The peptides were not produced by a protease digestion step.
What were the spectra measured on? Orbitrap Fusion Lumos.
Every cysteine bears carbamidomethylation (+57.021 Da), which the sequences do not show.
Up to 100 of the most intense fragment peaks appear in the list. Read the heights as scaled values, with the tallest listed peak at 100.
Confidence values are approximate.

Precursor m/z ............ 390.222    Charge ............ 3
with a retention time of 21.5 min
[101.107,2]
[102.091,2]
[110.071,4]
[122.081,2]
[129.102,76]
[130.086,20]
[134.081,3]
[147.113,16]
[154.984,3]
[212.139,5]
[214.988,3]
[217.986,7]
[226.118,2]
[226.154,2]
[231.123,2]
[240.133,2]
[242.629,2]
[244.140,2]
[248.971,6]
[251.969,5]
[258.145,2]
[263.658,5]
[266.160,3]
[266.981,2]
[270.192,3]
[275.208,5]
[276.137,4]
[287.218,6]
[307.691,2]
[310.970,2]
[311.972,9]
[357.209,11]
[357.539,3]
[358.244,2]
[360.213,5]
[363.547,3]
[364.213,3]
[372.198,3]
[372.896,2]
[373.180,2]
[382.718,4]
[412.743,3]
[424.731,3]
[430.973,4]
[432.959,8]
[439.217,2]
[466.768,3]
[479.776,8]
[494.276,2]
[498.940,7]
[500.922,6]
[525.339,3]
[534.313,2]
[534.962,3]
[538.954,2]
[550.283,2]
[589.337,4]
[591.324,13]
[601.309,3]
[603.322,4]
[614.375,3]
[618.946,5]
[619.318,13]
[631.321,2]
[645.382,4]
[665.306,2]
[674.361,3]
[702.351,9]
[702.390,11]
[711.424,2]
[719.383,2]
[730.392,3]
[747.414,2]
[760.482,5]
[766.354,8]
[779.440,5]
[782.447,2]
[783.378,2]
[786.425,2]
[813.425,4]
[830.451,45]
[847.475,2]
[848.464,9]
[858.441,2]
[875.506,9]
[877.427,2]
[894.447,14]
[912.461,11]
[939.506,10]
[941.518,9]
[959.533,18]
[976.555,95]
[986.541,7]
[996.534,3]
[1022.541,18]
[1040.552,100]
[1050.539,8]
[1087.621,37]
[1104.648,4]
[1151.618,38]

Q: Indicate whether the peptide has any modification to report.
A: Yes, list oxidation on M7.

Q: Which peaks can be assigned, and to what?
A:
  101.107 a(1)
  129.102 y(1)-H2O
  130.086 y(1)-NH3
  147.113 y(1)
  212.139 b(2)-H2O
  242.629 b(4)-NH3++
  275.208 y(2)
  358.244 y(3)-CH4SO
  373.180 TDR internal
  412.743 y(6)++
  439.217 b(7)-NH3++
  550.283 RFVM[Oxidation] internal
  631.321 b(5)-NH3
  730.392 b(6)-NH3
  747.414 b(6)
  760.482 y(6)-CH4SO
  830.451 b(7)-CH4SO
  875.506 y(7)-CH4SO
  877.427 b(7)-NH3
  894.447 b(7)
  939.506 y(7)
  976.555 y(8)-CH4SO
  1022.541 b(8)
  1040.552 y(8)

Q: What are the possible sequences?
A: KTDRFVM[Oxidation]KK
How sure: 0.99

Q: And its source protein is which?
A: Transferrin receptor protein 1 (TFRC, P02786), residues 665 to 673.

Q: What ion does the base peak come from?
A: That peak, m/z 1040.552, is y(8): the last 8 residues (TDRFVMKK), charge 1+.

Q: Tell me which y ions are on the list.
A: y1, y2, y6, y7 and y8.